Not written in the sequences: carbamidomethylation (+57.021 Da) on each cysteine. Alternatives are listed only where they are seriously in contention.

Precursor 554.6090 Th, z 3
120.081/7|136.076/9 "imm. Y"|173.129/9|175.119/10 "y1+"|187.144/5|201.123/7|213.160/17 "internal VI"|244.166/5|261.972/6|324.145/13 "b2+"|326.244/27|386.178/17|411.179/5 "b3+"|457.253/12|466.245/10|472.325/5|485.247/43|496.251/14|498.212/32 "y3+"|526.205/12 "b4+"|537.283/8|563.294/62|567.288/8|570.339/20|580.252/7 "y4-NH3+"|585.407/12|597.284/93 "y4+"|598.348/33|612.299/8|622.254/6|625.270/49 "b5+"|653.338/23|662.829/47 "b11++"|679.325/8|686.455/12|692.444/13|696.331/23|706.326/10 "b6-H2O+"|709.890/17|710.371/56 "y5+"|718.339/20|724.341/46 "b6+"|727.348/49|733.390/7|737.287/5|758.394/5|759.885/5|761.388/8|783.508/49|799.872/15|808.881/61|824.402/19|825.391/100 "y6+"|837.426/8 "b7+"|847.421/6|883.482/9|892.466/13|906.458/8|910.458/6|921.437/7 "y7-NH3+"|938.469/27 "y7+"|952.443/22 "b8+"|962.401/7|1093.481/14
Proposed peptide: WHSDVVIDIVCYR
Certainty: confident
Modified residues: only the fixed ones; Elemental formula: C75H112N20O21S; Intensity explained: 44%; Bonds covered: 11 of 12; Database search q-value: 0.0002; Residues whose order the peaks leave open: W1-H2

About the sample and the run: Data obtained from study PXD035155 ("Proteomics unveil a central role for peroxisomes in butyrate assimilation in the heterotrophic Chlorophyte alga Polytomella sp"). The sample under study is from Polytomella sp. SAG 198.80. Sample details: strain: SAG 198.80; material: cells; medium: HBP medium with butyrate (1 gC/L); time: exponential growth phase. Proteins were subjected to digestion with trypsin. Mass spectrometer used: Q Exactive HF.